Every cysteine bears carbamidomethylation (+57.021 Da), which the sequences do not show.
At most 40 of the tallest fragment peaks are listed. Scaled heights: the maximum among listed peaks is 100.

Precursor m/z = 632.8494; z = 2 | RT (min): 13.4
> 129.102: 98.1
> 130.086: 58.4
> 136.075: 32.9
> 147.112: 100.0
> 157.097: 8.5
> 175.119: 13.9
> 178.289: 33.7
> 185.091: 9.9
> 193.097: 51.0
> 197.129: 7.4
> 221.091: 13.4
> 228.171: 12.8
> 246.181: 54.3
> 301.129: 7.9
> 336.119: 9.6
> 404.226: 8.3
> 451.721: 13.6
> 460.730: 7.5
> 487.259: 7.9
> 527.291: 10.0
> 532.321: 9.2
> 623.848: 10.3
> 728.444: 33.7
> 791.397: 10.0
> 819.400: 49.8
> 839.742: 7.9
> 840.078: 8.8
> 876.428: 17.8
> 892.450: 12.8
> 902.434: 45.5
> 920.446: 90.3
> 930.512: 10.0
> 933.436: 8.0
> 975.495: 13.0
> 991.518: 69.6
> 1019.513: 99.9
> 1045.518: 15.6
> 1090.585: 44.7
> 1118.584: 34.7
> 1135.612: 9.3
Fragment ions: [(147.112, "y1"), (246.181, "y2"), (527.291, "b5"), (819.400, "b7"), (920.446, "b8"), (460.730, "b8^2+"), (1019.513, "b9"), (1118.584, "b10"), (129.102, "y1-H2O"), (130.086, "y1-NH3"), (991.518, "y8-H2O"), (902.434, "b8-H2O"), (451.721, "b8-H2O^2+"), (228.171, "a3"), (892.450, "a8"), (1090.585, "a10"), (623.848, "prec-H2O^2+"), (136.075, "imm Y")]
Rank 1: AALRDYETVVK
Certainty: confident, 99%
Mods: none
Chemical formula: C56H93N15O18
Calculated mass: 1263.6823 Da
Mass error: +1.5 ppm
Share of listed intensity explained: 73%
From protein: Serine/threonine-protein phosphatase 5 (Ppp5c, Q60676)
Residues: 114-124
Measured neutral mass: 1263.684 Da

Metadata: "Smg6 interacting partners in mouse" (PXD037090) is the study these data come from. Organism: Mus musculus. The study asks how the NMD endonuclease SMG6 acts in male germ cells and whether it links to the chromatoid body and the piRNA pathway. Testis lysates from adult mice were immunoprecipitated with anti-SMG6, anti-SMG7 or rabbit IgG control, and the bound proteins were identified by mass spectrometry. Sample conditions: material: chromatoid body from testis; genotype: Smg6 germ-cell conditional knockout (Ngn3-Cre); extract: DDX4 immunoprecipitation (chromatoid body isolation). For digestion, trypsin was used. Data were collected with HCD fragmentation on LTQ Orbitrap Elite.